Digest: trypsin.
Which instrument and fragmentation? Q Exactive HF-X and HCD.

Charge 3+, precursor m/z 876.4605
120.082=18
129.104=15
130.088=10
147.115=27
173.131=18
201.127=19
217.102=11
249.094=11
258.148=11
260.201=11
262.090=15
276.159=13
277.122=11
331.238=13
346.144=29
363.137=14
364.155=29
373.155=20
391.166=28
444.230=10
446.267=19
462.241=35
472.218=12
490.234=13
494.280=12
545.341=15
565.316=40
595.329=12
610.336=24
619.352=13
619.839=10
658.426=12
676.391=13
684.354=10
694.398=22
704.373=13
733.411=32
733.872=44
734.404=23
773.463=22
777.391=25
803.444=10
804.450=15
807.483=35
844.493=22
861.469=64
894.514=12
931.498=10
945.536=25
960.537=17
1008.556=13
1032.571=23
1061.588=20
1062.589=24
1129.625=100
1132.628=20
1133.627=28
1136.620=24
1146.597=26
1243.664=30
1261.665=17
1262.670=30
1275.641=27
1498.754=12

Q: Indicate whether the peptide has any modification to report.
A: Modified: yes (oxidation on M14).

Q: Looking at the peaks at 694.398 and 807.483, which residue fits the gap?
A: The residue mass of leucine or isoleucine (L/I) is 113.084, which matches the gap of 113.085.

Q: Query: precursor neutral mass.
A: 2626.360 Da, found by subtracting 1.00728 from the m/z and multiplying the difference by 3.

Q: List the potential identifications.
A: SLGVHTVISGGQTM(+15.99)NPSTADIVDAIK [firm, 99%]

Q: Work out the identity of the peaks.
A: 147.115 y1, 260.201 y2, 331.238 y3, 446.267 y4, 545.341 y5, 658.426 y6, 844.493 y8, 945.536 y9, 1032.571 y10, 1129.625 y11, 565.316 y11++, 1243.664 y12, 201.127 b2, 258.148 b3, 494.280 b5, 595.329 b6, 694.398 b7, 807.483 b8, 894.514 b9, 1008.556 b11, 1136.620 b12, 1498.754 b15, 129.104 y1-H2O, 130.088 y1-NH3, 1261.665 y25-H2O++, 676.391 b7-H2O, 610.336 b13-H2O++, 173.131 a2, 249.094 int. TM(+15.99), 262.090 int. M(+15.99)N, 363.137 int. TM(+15.99)N

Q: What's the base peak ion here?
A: Ion: y11. m/z: 1129.625. Corresponds to the last 11 residues (PSTADIVDAIK), charge 1+.

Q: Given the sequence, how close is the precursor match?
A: The theoretical value, m/z 876.4497, yields a relative error of +12.3 ppm.

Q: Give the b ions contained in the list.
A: b2, b3, b5, b6, b7, b8, b9, b11, b12 and b15.